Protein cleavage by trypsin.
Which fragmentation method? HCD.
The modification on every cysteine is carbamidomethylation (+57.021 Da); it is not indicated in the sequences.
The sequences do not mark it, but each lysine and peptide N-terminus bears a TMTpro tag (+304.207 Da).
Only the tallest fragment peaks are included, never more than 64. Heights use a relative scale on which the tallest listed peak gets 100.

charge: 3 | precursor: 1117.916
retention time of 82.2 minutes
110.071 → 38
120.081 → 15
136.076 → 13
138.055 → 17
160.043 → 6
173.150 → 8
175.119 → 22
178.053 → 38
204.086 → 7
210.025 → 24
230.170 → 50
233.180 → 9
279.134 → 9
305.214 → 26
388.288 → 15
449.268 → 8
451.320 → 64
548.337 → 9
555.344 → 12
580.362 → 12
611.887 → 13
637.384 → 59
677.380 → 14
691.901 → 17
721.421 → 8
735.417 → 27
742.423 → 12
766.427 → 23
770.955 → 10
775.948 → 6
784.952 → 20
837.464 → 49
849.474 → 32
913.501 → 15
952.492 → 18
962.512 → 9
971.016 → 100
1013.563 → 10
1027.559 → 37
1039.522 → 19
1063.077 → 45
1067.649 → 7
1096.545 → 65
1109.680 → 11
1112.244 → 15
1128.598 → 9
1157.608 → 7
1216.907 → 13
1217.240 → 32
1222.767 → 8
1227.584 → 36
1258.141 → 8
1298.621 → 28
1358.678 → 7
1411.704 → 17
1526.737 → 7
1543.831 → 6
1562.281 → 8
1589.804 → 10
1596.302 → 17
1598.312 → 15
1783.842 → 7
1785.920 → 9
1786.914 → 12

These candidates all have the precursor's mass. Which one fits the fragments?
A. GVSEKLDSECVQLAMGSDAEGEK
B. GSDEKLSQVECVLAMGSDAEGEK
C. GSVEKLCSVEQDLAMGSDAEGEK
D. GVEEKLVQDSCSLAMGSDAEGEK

C, namely GSVEKLCSVEQDLAMGSDAEGEK.

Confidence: very strong, 99%
Matched peaks: 305.214 whole tag, 449.268 b2, 451.320 y1, 548.337 b3, 555.344 b5++, 580.362 y2, 611.887 b6++, 637.384 y3, 677.380 b4, 691.901 b7++, 735.417 b8++, 766.427 y4, 775.948 b9-H2O++, 784.952 b9++, 837.464 y5, 849.474 b10++, 913.501 b11++, 952.492 y6, 962.512 b12-NH3++, 971.016 b12++, 1027.559 b13++, 1039.522 y7, 1063.077 b14++, 1096.545 y8, 1109.680 b5, 1112.244 precursor-NH3+++, 1128.598 b15++, 1222.767 b6, 1227.584 y9, 1258.141 b18++, 1298.621 y10, 1411.704 y11, 1526.737 y12, 1783.842 y14